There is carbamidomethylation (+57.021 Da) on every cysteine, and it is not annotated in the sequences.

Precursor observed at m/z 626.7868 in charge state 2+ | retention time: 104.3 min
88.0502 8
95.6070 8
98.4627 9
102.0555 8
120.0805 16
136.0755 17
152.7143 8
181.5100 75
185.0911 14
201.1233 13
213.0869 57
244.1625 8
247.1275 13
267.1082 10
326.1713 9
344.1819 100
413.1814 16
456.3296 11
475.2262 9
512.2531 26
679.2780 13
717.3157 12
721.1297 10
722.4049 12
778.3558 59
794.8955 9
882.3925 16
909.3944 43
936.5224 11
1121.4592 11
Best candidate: EHPWEVMPDL
Certainty: 0.99
Modifications: none
Chemical formula: C57H81N13O17S
Calculated mass: 1251.5594 Da
Cleavages seen: 6 of 9
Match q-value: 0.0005
Specificity: one end was not made by the enzyme
Stretches of unproven order: E1-H2, P3-E5
Interpreted peaks: 344.18 -> y3, 778.36 -> b6, 213.09 -> int PD, 909.39 -> b7, 512.25 -> int PWEV, 413.18 -> int PWE, 185.09 -> int PD-CO, 247.13 -> y2, 679.28 -> b5, 1121.46 -> b9, 267.11 -> b2, 475.23 -> y4, 326.17 -> y3-H2O, 102.06 -> a1

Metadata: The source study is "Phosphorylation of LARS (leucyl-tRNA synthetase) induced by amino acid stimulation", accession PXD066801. The biological source of the sample is Homo sapiens. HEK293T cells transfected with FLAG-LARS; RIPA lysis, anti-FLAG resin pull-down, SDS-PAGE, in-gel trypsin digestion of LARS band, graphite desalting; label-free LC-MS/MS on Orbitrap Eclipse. The sample: strain: HEK293T; material: cells; genotype: overexpression of FLAG-tagged LARS; extract: anti-FLAG affinity purification, in-gel digest of LARS band. The protease here was trypsin. Acquired on Orbitrap Eclipse.